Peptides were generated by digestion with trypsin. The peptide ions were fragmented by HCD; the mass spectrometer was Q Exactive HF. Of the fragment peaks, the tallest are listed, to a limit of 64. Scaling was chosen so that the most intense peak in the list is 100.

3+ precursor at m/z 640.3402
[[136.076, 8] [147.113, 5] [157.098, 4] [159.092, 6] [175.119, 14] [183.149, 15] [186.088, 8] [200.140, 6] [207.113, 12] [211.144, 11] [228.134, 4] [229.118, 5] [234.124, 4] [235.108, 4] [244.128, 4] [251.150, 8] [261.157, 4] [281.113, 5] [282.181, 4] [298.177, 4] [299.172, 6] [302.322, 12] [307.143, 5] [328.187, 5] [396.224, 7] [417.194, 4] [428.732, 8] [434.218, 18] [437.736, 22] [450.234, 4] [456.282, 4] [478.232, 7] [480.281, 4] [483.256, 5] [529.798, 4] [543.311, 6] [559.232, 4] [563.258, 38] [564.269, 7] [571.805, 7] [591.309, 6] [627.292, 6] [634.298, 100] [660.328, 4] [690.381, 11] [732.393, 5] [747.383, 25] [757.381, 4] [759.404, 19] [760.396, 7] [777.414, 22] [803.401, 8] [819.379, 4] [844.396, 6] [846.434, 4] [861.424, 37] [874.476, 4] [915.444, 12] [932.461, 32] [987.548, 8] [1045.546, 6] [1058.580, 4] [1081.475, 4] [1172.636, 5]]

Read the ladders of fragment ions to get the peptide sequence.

The precursor has m/z 640.3402 and charge 3+, which gives a neutral mass of 1917.999 Da.

y series read C-terminus first; origin at water plus a proton (19.018):
y1 175.119: +156.101 = R
y3 434.218: +259.099 = a mass that would fit C(+57.02) + V, or M + Q
y4 563.258: +129.040 = E
y5 634.298: +71.040 = A
y6 747.383: +113.085 = L/I
y7 861.424: +114.041 = N
y8 932.461: +71.037 = A
y9 1045.546: +113.085 = L/I
Gap from the last y ion to MH+: 873.46 = an unread stretch

b series, N-terminal residue first, counted from a proton (1.007):
b2 235.108: +234.101 = a mass that would fit A + Y, or F + S, or H + P
b4 478.232: +243.124 = a mass that would fit D + K, or R + S
b5 591.309: +113.077 = L/I
b6 690.381: +99.072 = V
b7 777.414: +87.033 = S
b9 987.548: +210.134 = a mass that would fit L/I + P
b10 1058.580: +71.032 = A
b11 1172.636: +114.056 = N

Across the two ladders, b 777.414 to the complement of y 1045.546: 97.05 = P

Reading, N- to C-terminus: (234.101 Da)(243.124 Da)LVSPLANLAE(259.099 Da)R (unresolved stretches are given as masses). L stands for leucine or isoleucine, which have the same mass.

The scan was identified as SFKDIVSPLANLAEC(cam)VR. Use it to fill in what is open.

Gap 234.101 -> SF (234.100)
Gap 243.124 -> KD (243.122)
Gap 259.099 -> C(cam)V (259.099)
Total: 1917.998 Da calculated, 1917.999 Da from the precursor.

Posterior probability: 99%
Peaks accounted for: 175.12 y1; 183.15 internal-PL-CO; 186.09 internal-AN; 200.14 internal-NL-CO; 207.11 a2; 211.14 internal-PL; 228.13 internal-NL; 229.12 internal-DI; 235.11 b2; 244.13 internal-KD; 282.18 internal-PLA; 298.18 internal-SPL; 299.17 internal-LAN; 328.19 internal-DIV; 396.22 internal-PLAN; 417.19 y3-NH3; 428.73 b8-H2O++; 434.22 y3; 437.74 b8++; 450.23 a4; 456.28 internal-KDIV; 478.23 b4; 529.80 b10++; 563.26 y4; 571.81 y10++; 591.31 b5; 634.30 y5; 690.38 b6; 747.38 y6; 759.40 b7-H2O; 777.41 b7; 844.40 y7-NH3; 861.42 y7; 915.44 y8-NH3; 932.46 y8; 987.55 b9; 1045.55 y9; 1058.58 b10; 1172.64 b11